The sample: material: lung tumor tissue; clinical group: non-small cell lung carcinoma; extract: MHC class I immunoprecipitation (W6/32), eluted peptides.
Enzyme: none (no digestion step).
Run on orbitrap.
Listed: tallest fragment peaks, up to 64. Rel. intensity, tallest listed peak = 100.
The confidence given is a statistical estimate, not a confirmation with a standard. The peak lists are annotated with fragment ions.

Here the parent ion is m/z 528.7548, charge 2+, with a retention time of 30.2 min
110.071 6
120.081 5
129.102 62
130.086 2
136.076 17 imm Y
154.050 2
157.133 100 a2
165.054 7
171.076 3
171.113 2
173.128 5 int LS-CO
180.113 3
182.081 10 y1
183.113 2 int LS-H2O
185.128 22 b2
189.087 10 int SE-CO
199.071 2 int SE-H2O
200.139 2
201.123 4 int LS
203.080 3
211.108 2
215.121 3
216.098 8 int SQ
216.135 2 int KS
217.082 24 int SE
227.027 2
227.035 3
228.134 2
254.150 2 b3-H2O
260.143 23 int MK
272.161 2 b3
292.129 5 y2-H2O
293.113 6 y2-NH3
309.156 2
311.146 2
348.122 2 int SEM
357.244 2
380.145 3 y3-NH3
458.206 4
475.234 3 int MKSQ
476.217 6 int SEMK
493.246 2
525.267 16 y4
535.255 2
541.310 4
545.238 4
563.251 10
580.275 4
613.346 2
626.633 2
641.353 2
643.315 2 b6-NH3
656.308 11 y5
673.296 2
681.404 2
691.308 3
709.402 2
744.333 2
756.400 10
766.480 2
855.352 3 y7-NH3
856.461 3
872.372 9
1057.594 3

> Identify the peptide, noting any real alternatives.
{"ALSEMKSQY": 0.99}

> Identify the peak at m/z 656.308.
m/z 656.308 is y5: the last 5 residues (MKSQY), charge 1+.

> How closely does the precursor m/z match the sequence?
The calculated m/z is 528.7551, so the error is -0.7 ppm.

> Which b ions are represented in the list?
b2 and b3.

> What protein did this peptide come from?
Ankycorbin (RAI14, Q9P0K7), residues 698 to 706.